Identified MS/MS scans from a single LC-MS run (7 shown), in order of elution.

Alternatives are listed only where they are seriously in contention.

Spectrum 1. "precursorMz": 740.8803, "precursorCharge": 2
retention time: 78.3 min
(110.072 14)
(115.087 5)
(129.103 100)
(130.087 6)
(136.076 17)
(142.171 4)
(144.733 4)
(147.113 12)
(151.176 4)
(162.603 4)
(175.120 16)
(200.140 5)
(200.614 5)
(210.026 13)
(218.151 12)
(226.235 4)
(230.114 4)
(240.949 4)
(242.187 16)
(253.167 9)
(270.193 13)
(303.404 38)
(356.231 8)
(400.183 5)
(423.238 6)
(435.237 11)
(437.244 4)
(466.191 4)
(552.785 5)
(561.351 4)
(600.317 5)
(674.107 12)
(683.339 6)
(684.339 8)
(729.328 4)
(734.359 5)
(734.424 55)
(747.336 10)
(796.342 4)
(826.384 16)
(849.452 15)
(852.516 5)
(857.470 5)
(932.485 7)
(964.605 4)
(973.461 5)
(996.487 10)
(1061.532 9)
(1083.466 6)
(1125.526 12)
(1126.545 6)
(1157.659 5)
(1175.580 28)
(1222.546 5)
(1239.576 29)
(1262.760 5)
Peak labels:
ion	m/z
y1 +R	175.120
y3 +TF	423.238
y6 +PTL	734.424
y7 +D	849.452
y8 +M(ox)	996.487
y9 +E	1125.526
y10 +N	1239.576
y11++ +K	684.339
b2 +IK	242.187
b3 +N	356.231
b6 +EM(ox)D	747.336
y8-CH4SO	932.485
y9-CH4SO	1061.532
y10-CH4SO	1175.580
y10-NH3	1222.546
b6-CH4SO	683.339
b6-H2O	729.328
b7-H2O	826.384
ID: IKNEM(ox)DPTLTFR, near certain, 99%

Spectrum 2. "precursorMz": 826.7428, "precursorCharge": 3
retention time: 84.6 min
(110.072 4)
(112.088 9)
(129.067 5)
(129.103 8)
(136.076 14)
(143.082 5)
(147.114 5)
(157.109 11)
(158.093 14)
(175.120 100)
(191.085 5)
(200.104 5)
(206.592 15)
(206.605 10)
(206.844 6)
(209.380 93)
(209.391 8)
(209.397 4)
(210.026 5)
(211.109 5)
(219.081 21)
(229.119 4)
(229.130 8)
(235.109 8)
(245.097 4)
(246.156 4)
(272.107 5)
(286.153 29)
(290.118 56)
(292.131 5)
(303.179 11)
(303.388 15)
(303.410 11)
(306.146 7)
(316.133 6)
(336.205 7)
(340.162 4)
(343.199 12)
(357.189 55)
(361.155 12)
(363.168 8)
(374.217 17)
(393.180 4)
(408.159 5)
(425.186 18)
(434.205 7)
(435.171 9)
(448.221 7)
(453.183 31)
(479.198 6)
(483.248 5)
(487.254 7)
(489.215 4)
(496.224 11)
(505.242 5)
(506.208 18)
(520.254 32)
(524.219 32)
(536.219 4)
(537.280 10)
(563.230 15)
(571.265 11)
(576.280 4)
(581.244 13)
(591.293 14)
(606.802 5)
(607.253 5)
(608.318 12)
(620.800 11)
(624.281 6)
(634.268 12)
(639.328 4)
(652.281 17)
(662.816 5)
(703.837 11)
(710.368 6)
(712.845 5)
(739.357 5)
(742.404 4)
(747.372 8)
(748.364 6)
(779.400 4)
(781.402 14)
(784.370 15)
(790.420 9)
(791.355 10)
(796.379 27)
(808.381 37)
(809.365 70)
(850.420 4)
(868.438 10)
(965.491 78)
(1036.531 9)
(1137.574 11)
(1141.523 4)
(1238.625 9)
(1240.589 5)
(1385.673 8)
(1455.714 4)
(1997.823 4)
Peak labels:
ion	m/z
y1 +R	175.120
y5	639.328
y6 +A	710.368
y8 +GT	868.438
y9 +P	965.491
y9++	483.248
y10 +A	1036.531
y11 +T	1137.574
y12 +T	1238.625
y15++ +YGV	779.400
b3 +VVH	336.205
b11	1141.523
b11++	571.265
b12 +V	1240.589
b12++	620.800
y1-H2O	157.109
y1-NH3	158.093
y8-H2O	850.420
b13-NH3++	662.816
b14-H2O++	712.845
b15-H2O++	748.364
int GTAM	361.155
immonium H	110.072
immonium R-NH3	112.088
immonium Y	136.076
ID: VVHNYGHGGYGVTTAPGTAMYAVR, very likely, 90%

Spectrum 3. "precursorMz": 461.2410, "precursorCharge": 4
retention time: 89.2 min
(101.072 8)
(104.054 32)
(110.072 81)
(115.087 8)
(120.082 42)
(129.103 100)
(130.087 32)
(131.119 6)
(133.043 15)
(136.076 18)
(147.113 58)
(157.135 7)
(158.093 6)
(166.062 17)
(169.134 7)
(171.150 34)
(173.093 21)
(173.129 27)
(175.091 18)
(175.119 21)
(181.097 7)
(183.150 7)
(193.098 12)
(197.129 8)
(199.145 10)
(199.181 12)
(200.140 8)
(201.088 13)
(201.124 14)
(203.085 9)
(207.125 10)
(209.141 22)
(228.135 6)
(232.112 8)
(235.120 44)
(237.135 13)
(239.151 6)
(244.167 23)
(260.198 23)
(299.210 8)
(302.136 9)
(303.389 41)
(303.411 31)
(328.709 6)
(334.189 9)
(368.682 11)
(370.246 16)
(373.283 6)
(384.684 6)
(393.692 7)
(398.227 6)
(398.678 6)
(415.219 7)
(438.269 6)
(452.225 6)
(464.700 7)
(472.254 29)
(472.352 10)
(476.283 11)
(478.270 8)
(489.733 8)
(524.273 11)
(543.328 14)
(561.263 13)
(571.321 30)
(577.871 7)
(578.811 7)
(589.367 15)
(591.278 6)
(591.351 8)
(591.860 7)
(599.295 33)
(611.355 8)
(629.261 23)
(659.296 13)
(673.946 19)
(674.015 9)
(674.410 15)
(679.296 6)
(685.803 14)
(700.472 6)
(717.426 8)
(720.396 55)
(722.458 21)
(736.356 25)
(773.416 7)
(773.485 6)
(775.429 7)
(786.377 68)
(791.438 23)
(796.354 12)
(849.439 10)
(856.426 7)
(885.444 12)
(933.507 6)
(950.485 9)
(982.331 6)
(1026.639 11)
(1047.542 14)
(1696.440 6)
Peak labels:
ion	m/z
y1 +K	147.113
y2 +I	260.198
y3 +L	373.283
y4 +V	472.352
y6 +SD	674.410
y7 +V	773.485
y8 +C(cam)	933.507
b11++	685.803
y1-H2O	129.103
y1-NH3	130.087
y14-NH3++	856.426
immonium H	110.072
immonium C(cam)	133.043
ID: IC(cam)NRLDHC(cam)VSDVLIK, near certain, 98%

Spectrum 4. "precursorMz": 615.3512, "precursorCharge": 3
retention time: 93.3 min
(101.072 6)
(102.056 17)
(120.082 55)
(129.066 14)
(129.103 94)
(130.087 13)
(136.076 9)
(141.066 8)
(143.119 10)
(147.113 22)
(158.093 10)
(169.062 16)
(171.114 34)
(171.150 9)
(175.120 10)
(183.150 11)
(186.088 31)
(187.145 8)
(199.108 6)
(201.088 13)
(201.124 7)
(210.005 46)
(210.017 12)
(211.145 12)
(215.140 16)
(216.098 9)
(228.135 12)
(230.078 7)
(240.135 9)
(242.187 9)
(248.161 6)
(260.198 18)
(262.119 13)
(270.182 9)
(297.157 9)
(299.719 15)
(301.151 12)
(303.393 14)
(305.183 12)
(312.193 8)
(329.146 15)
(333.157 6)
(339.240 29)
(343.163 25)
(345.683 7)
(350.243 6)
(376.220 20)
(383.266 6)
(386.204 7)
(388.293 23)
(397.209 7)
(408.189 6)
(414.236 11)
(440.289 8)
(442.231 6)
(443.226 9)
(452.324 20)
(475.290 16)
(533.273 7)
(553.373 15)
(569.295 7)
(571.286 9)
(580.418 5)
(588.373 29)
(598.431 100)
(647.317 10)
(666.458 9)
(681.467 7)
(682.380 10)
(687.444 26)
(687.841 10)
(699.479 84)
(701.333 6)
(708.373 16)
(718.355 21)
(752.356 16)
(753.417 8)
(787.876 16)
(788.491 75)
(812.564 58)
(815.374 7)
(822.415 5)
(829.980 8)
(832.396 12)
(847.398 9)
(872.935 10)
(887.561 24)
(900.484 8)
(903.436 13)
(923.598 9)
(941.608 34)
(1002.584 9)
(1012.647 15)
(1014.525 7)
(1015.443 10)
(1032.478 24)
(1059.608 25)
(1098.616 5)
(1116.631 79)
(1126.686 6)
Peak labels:
ion	m/z
y1 +K	147.113
y2 +L	260.198
y3 +K	388.293
y5 +PI	598.431
y5++	299.719
y6 +T	699.479
y6++	350.243
y7 +I	812.564
y8 +E	941.608
y9 +A	1012.647
y10 +N	1126.686
y15++	829.980
b2 +GQ	186.088
b4 +KE	443.226
b6 +GA	571.286
b7 +F	718.355
b8 +N	832.396
b9 +A	903.436
b10 +E	1032.478
y1-H2O	129.103
y1-NH3	130.087
y2-H2O	242.187
y6-H2O	681.467
y8-H2O	923.598
b2-NH3	169.062
b3-NH3	297.157
b7-NH3	701.333
b8-NH3	815.374
b8-NH3++	408.189
b10-NH3	1015.443
a2	158.093
int ITP	312.193
int AFN	333.157
int PIK	339.240
int QKE	386.204
int TPIK	440.289
int PIKL	452.324
immonium Q	101.072
immonium E	102.056
immonium F	120.082
ID: GQKEGAFNAEITPIKLK, near certain, 99%
Probably mixed in: IGGDVTVLVAGTK, 2+, precursor 615.36. Ions: b2 171.114, b3 228.135, y2 248.161, y3 305.183, b4 343.163, y4 376.220, b5 442.231, y5 475.290, y6 588.373, y7 687.444, y8 788.491, y9 887.561, y10 1002.584, y11 1059.608, y12 1116.631

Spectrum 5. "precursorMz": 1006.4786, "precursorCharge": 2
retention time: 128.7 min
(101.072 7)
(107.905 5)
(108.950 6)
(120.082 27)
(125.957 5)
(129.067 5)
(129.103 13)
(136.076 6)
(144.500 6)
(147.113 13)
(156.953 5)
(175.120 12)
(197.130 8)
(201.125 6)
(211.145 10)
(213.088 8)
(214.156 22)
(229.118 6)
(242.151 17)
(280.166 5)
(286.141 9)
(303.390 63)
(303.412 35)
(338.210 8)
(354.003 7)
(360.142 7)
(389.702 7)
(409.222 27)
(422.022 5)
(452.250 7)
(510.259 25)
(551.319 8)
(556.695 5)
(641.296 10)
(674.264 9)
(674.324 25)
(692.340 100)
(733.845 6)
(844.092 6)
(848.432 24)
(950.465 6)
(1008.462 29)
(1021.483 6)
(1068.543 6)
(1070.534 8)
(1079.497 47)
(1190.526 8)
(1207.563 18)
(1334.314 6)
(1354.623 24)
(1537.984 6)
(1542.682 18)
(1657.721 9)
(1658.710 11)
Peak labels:
ion	m/z
y1 +R	175.120
y3 +SF	409.222
y6 +PAD	692.340
y8 +GV	848.432
y9 +C(cam)	1008.462
y10 +A	1079.497
y11 +Q	1207.563
y12 +F	1354.623
y14 +GM	1542.682
y15 +D	1657.721
b2 +QL	242.151
y6-H2O	674.324
y11-NH3	1190.526
b3-NH3	338.210
b4-H2O	452.250
b5-NH3	510.259
b6-NH3	641.296
a1	101.072
a2	214.156
int VP	197.130
int LD-CO	201.125
int LD	229.118
int LDG	286.141
immonium F	120.082
y15 isotope	1658.710
ID: QLLDGMFQAC(cam)GVPADSFR, near certain, 99%

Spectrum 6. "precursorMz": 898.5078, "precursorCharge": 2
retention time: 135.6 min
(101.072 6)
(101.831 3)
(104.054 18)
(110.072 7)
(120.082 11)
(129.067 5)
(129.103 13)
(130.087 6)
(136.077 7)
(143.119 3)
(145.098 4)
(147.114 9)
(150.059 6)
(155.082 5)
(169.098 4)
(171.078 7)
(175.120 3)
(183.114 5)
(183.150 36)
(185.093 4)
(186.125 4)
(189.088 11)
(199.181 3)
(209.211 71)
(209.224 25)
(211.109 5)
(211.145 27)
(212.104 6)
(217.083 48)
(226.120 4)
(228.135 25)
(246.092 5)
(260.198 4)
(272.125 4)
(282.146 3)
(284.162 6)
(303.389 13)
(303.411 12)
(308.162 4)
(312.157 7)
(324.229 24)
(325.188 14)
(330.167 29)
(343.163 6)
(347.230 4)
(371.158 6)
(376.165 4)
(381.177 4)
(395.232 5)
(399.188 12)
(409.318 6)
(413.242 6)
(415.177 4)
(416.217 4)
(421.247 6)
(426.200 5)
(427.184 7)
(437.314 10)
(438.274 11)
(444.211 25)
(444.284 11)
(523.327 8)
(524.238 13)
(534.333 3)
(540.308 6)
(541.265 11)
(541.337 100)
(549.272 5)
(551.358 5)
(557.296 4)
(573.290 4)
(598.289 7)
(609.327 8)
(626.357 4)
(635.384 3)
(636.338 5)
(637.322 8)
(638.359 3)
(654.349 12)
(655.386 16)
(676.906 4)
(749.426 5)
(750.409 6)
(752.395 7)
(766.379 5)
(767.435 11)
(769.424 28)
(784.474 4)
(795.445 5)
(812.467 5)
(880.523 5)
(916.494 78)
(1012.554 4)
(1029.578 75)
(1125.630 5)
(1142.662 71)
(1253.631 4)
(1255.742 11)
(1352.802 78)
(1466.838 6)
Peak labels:
ion	m/z
y1 +K	147.114
y2 +I	260.198
y3 +S	347.230
y4 +P	444.284
y5 +P	541.337
y6 +N	655.386
y7 +N	769.424
y8 +F	916.494
y9 +I	1029.578
y10 +L	1142.662
y11 +I	1255.742
y12 +P	1352.802
y12++	676.906
y13 +N	1466.838
b2 +TD	217.083
b3 +L	330.167
b4 +N	444.211
b5 +P	541.265
b6 +I	654.349
b7 +L	767.435
b8 +I	880.523
y1-H2O	129.103
y1-NH3	130.087
y5-H2O	523.327
y6-NH3	638.359
y7-NH3	752.395
y9-NH3	1012.554
y10-NH3	1125.630
b3-H2O	312.157
b4-H2O	426.200
b4-NH3	427.184
b5-NH3	524.238
b6-H2O	636.338
b6-NH3	637.322
b7-H2O	749.426
b7-NH3	750.409
a2	189.088
a4	416.217
a6	626.357
int PI-CO	183.150
int PS	185.093
int PI	211.145
int NP	212.104
int LN	228.135
int PPS	282.146
int PIL	324.229
int LNP	325.188
int DLN	343.163
int FNN	376.165
int PPSI	395.232
int PILI	437.314
int LNPI	438.274
immonium F	120.082
ID: TDLNPILIFNNPPSIK, near certain, 99%

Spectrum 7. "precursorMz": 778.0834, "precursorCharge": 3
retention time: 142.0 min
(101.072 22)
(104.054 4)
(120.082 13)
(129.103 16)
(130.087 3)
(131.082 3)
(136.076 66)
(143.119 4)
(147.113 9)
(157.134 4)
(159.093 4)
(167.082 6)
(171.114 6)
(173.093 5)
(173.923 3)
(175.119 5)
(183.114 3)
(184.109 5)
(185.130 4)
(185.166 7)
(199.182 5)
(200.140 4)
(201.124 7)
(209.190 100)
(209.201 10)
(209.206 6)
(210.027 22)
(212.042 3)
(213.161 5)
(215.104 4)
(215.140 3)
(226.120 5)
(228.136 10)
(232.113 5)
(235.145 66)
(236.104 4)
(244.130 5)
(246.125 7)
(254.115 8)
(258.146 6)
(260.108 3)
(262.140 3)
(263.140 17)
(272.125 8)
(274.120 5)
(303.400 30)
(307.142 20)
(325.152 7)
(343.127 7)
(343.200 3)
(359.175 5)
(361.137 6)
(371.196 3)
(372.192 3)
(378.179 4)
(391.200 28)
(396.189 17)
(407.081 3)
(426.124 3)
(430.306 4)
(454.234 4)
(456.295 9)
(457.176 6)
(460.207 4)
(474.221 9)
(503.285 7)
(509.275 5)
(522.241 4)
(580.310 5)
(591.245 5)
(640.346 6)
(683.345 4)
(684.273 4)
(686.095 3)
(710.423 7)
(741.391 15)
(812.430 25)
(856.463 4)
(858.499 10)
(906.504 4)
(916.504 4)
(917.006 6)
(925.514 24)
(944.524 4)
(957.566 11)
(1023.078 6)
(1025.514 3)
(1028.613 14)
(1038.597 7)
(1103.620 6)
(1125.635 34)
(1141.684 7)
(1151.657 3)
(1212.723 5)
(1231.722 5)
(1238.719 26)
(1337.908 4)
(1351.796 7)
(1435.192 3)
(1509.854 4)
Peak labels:
ion	m/z
y1 +K	147.113
y2 +D	262.140
y4 +LQ	503.285
y5 +H	640.346
y6 +T	741.391
y6++	371.196
y7 +A	812.430
y8 +I	925.514
y9 +L	1038.597
y10 +S	1125.635
y11 +I	1238.719
y12 +I	1351.796
y14 +SA	1509.854
y16++ +DS	856.463
b2 +YV	263.140
b3 +Q	391.200
b4 +M	522.241
y1-H2O	129.103
y1-NH3	130.087
y2-H2O	244.130
y3-H2O	372.192
a2	235.145
int VQM	359.175
int DSSA	361.137
immonium Q	101.072
immonium M	104.054
immonium Y	136.076
ID: YVQMVDSSAIISLIATHLQDK, near certain, 99%

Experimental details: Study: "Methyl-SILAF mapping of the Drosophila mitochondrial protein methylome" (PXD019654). The sample analysed here came from Drosophila melanogaster. The study maps mitochondrial protein methylation in Drosophila larvae using stable isotope labelling of amino acids in flies (methyl-SILAF) on holidic food. These runs appear to test whether folate species contribute methyl groups to proteins: larvae were fed heavy-labelled serine and total lysates were compared with a background run. Digestion of the proteins employed trypsin. Peptides were fragmented with HCD.